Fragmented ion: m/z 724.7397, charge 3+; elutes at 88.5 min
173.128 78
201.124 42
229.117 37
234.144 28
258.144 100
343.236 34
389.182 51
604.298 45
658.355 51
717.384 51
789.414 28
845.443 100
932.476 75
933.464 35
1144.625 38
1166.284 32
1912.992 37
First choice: SLGLPYQVVAIVSGALNNAASK (0.90)
Modifications: none; Theoretical neutral mass: 2171.1950 Da; Mass error: +1.0 ppm; Share of listed intensity explained: 76%; Cleavages seen: 8 of 21; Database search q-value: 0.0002; Protein: serine--tRNA ligase (ASPBRDRAFT_184768, A0A1L9UAU1); Position in protein: 322-343; Organism: Aspergillus brasiliensis
Ions assigned:
173.128 78 a2
201.124 42 b2
229.117 37 unknown
234.144 28 y2
258.144 100 b3
343.236 34 unknown
389.182 51 int(PYQ)
604.298 45 y6
658.355 51 int(PYQVVA)
717.384 51 y7
789.414 28 unknown
845.443 100 y9
932.476 75 y10
933.464 35 unknown
1144.625 38 y12
1166.284 32 unknown
1912.992 37 unknown

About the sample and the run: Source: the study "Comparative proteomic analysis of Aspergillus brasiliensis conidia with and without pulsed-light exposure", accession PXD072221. Source species: Aspergillus brasiliensis CBS 101740. The sample: strain: CBS 101740; material: conidia; treatment: pulsed light; dose: 1.24 J/cm2. Peptides were produced with trypsin as the protease. What were the spectra measured on? Q Exactive HF.